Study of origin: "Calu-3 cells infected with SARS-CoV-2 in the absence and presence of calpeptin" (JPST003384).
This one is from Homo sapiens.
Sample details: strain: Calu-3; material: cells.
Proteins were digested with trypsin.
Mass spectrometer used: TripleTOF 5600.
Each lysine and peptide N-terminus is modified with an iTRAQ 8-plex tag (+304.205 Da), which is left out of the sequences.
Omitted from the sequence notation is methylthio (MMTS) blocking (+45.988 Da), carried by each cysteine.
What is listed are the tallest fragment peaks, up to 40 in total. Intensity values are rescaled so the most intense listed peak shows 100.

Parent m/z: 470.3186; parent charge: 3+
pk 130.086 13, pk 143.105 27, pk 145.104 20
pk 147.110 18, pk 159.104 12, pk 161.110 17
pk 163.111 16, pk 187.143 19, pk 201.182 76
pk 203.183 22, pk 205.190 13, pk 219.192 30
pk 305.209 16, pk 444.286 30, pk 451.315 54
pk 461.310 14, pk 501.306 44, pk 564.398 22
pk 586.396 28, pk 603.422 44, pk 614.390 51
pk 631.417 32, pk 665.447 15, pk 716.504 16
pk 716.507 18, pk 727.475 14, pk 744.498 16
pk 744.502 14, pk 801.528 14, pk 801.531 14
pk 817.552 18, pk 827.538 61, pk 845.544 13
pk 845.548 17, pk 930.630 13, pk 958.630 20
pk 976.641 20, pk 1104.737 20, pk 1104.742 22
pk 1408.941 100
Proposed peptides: {"RGILTLK": "99%"}
Error: -3.3 ppm
Backbone bonds with an ion: 5 of 6
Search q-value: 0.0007
Measured neutral mass: 1407.934 Da
Order not shown by the fragments: G2-I3
Fragment assignments:
- intact tag, 305.209
- y1, 451.315
- b1, 461.310
- b2-NH3, 501.306
- y2, 564.398
- a3, 603.422
- b3-NH3, 614.390
- b3, 631.417
- y3, 665.447
- a4, 716.504
- b4-NH3, 727.475
- b4, 744.502
- a5, 817.552
- b5-H2O, 827.538
- b5, 845.548
- y6-H2O, 930.630
- b6, 958.630
- prec, 1408.941